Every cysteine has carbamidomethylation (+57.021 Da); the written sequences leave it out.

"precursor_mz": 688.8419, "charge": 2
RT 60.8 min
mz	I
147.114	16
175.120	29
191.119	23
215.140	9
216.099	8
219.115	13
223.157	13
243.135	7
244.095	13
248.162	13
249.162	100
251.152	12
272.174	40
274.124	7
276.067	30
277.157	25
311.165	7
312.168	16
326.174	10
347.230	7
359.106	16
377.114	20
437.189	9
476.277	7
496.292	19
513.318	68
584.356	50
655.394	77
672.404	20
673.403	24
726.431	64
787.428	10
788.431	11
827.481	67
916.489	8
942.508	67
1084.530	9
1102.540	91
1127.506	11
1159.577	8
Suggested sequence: FANEQDPVEVTK
Match confidence: probable, 90%
Modified residues: none
Theoretical neutral mass: 1375.6620 Da
Share of listed intensity explained: 10%
Backbone bonds with an ion: 7 of 11
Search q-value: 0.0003
Measured neutral mass: 1375.669 Da
Assigned peaks: 147.114 y1 | 191.119 a2 | 219.115 b2 | 248.162 y2 | 347.230 y3 | 476.277 y4 | 672.404 y6 | 787.428 y7

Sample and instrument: Sample source (organism): Bombyx mori. Conditions of this sample: material: whole animal; time: egg, freshly laid (white); stage: egg. Proteins were proteolysed with trypsin. Instrument: Orbitrap Exploris 480; fragmentation: HCD.